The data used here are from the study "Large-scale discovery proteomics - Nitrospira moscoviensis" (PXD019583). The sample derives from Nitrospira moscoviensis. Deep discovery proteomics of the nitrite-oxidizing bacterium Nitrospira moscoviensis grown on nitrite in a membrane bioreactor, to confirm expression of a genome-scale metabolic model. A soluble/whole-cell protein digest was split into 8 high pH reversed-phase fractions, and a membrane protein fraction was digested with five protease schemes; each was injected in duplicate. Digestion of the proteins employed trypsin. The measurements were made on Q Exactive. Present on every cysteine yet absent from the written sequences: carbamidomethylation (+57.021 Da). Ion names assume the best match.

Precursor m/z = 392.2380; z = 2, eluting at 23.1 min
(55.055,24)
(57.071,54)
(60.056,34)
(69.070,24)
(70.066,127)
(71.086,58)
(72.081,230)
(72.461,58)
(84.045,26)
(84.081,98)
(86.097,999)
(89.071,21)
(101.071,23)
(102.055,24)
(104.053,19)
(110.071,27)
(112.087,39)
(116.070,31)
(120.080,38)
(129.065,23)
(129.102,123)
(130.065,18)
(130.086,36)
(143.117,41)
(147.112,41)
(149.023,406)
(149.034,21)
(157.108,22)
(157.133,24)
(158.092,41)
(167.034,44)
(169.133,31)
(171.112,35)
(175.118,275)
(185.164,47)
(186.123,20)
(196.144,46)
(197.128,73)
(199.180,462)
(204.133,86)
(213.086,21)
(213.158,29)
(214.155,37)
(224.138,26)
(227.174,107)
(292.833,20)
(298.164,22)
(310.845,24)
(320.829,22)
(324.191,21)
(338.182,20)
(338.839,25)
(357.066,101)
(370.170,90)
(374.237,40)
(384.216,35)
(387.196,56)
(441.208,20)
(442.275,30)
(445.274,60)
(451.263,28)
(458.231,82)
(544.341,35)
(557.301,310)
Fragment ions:
m/z 175.118: y1
m/z 387.196: y3
m/z 458.231: y4
m/z 557.301: y5
m/z 227.174: b2
m/z 157.108: y1-H2O
m/z 158.092: y1-NH3
m/z 370.170: y3-NH3
m/z 441.208: y4-NH3
m/z 199.180: a2
m/z 143.117: internal-VA-CO
m/z 171.112: internal-VA
m/z 185.164: internal-IV-CO
m/z 213.086: internal-PD
m/z 213.158: internal-IV
m/z 70.066: Imm-P
m/z 72.081: Imm-V
m/z 86.097: Imm-L/I
m/z 112.087: Imm-R-NH3
Peptide call: LIVAPDR
How sure: fairly high, 90%
Precursor mass error: -4.6 ppm; Intensity explained: 59%; Protein match: 4-alpha-glucanotransferase (malQ, A0A0K2G9G5); Taxon: Nitrospira moscoviensis